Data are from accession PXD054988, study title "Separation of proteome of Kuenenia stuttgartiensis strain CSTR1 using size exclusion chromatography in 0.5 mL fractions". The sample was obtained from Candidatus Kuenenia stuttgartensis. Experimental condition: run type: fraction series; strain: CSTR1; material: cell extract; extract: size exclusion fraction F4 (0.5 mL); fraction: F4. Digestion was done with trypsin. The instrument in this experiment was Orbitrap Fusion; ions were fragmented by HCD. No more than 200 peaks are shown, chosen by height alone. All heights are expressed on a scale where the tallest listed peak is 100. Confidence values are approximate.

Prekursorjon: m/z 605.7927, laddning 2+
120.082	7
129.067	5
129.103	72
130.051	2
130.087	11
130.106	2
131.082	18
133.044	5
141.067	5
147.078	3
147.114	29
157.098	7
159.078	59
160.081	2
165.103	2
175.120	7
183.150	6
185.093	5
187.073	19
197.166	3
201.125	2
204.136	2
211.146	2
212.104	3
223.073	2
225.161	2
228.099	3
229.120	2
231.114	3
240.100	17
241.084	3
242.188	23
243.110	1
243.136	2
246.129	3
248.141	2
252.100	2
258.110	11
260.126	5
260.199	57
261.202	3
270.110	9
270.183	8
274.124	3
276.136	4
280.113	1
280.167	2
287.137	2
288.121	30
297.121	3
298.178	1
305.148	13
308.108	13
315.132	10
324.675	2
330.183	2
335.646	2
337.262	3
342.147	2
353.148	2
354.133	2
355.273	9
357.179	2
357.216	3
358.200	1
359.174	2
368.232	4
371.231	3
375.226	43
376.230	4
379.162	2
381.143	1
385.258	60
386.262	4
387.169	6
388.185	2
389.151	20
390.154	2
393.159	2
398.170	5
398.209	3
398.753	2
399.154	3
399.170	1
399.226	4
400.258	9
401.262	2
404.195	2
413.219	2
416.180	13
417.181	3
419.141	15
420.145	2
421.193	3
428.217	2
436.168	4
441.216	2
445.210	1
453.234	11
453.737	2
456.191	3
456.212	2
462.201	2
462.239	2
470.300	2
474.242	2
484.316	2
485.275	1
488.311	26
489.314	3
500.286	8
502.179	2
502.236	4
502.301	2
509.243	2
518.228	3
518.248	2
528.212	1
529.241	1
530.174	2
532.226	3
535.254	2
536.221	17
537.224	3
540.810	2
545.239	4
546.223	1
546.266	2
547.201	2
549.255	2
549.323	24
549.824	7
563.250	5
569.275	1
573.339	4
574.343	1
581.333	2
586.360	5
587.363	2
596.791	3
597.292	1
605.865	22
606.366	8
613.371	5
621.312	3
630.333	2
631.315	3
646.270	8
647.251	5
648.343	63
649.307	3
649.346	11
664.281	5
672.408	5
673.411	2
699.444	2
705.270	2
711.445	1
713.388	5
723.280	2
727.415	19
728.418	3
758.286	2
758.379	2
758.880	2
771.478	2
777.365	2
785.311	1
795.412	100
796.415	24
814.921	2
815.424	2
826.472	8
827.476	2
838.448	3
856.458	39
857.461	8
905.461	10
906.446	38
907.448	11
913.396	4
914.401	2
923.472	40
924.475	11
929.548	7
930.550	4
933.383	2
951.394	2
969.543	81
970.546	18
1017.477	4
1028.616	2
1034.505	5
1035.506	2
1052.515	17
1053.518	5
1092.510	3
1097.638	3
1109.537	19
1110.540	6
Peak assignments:
m/z 120.08: imm F
m/z 129.10: y1-18
m/z 130.09: y1-17
m/z 130.11: y1-18 M+1
m/z 131.08: a2
m/z 133.04: imm C(cam)
m/z 141.07: b2-18
m/z 147.11: y1
m/z 159.08: b2
m/z 160.08: b2 M+1
m/z 187.07: internal GE
m/z 201.13: internal ID-28
m/z 229.12: internal ID
m/z 240.10: internal EQ-18
m/z 242.19: y2-18
m/z 246.13: internal C[Carbamidomethyl]I-28
m/z 248.14: internal QF-28
m/z 258.11: internal EQ
m/z 260.13: a3
m/z 260.20: y2
m/z 261.20: y2 M+1
m/z 270.11: b3-18
m/z 274.12: internal C[Carbamidomethyl]I
m/z 276.14: internal QF
m/z 280.11: internal FC[Carbamidomethyl]-28
m/z 288.12: b3
m/z 297.12: internal GEQ-18
m/z 308.11: internal FC[Carbamidomethyl]
m/z 315.13: internal GEQ
m/z 324.68: y5^2
m/z 357.22: y3-18
m/z 358.20: y3-17
m/z 375.23: y3
m/z 376.23: y3 M+1
m/z 388.19: a4
m/z 389.15: internal C[Carbamidomethyl]ID
m/z 390.15: internal C[Carbamidomethyl]ID M+1
m/z 398.17: b4-18
m/z 398.21: y6^2
m/z 399.15: b4-17
m/z 416.18: b4
m/z 417.18: b4 M+1
m/z 421.19: internal FC[Carbamidomethyl]I
m/z 436.17: internal QFC[Carbamidomethyl]
m/z 453.23: y7-18^2
m/z 453.74: y7-18^2 M+1
m/z 462.20: internal GEQF
m/z 462.24: y7^2
m/z 470.30: y4-18
m/z 488.31: y4
m/z 489.31: y4 M+1
m/z 502.24: internal C[Carbamidomethyl]IDL
m/z 518.25: y8-17^2
m/z 535.25: a5
m/z 536.22: internal FC[Carbamidomethyl]ID
m/z 537.22: internal FC[Carbamidomethyl]ID M+1
m/z 545.24: b5-18
m/z 546.22: b5-17
m/z 546.27: y9-18^2
m/z 549.26: internal QFC[Carbamidomethyl]I
m/z 563.25: b5
m/z 596.79: prec-18^2
m/z 597.29: prec-18^2 M+1
m/z 630.33: y5-18
m/z 631.32: y5-17
m/z 648.34: y5
m/z 649.35: y5 M+1
m/z 705.27: b6-18
m/z 723.28: b6
m/z 795.41: y6
m/z 796.42: y6 M+1
m/z 905.46: y7-18
m/z 906.45: y7-17
m/z 907.45: y7-17 M+1
m/z 923.47: y7
m/z 924.48: y7 M+1
m/z 933.38: b8-18
m/z 951.39: b8
m/z 1034.51: y8-18
m/z 1035.51: y8-18 M+1
m/z 1052.52: y8
m/z 1053.52: y8 M+1
m/z 1092.51: y9-17
m/z 1109.54: y9
m/z 1110.54: y9 M+1
First choice: TGEQFC[Carbamidomethyl]IDLK (99%)
Mods: carbamidomethylation on C6
Formula: C52H83N13O18S
Monoisotopic mass: 1209.5700 Da
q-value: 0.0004
Species: Kuenenia stuttgartiensis
Observed mass: 1209.571 Da
Order taken from the database: none